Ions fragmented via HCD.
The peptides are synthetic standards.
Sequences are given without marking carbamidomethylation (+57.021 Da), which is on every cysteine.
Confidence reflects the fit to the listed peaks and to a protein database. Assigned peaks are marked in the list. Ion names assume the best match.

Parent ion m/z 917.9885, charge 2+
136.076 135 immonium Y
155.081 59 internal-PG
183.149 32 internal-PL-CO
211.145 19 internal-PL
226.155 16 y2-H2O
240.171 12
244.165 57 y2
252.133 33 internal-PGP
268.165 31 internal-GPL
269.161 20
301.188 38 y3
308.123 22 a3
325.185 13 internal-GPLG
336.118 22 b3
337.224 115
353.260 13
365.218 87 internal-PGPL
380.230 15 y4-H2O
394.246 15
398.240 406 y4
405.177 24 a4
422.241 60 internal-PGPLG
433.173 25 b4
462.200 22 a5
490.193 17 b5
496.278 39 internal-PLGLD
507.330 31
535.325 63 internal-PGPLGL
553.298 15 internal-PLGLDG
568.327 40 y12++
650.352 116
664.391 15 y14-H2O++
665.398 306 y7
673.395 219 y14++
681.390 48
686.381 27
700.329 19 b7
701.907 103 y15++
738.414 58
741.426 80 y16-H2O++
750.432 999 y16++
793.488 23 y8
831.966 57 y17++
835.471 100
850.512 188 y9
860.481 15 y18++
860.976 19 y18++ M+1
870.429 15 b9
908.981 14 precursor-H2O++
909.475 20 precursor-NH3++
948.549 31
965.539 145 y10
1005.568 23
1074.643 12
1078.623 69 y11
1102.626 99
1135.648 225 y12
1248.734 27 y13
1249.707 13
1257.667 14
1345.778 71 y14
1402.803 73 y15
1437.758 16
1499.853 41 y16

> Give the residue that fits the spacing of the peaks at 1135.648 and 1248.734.
The gap equals 113.086 and corresponds to leucine or isoleucine (L/I), which has a residue mass of 113.084.

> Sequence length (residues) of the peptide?
It has 19 residues.

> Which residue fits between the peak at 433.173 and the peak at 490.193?
Between the peaks lies a gap of 57.020, matching glycine (G), for which the residue mass is 57.021.

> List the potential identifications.
DGYPGPLGLDGKPGLPGPK
Estimated probability: 0.99

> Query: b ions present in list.
b3, b4, b5, b7 and b9.

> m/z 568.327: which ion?
m/z 568.327, ion y12++, the last 12 residues (GLDGKPGLPGPK), charge 2+.